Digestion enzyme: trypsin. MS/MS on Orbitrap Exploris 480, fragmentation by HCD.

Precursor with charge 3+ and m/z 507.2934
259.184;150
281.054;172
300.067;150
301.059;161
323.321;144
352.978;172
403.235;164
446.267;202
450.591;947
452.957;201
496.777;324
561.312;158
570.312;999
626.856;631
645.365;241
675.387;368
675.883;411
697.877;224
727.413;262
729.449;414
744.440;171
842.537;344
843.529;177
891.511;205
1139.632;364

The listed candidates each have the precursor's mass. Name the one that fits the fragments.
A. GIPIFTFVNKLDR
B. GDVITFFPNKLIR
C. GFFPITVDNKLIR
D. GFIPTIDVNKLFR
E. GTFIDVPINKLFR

Answer: A

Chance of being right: 99%
Marked peaks: 570.312 = y9++, 450.591 = y11+++, 626.856 = y10++, 675.883 = y11++ iso1, 675.387 = y11++, 1139.632 = y9, 496.777 = y8++, 727.413 = y6-NH3, 645.365 = y5, 891.511 = y7, 744.440 = y6, 403.235 = y3, 561.312 = y9-H2O++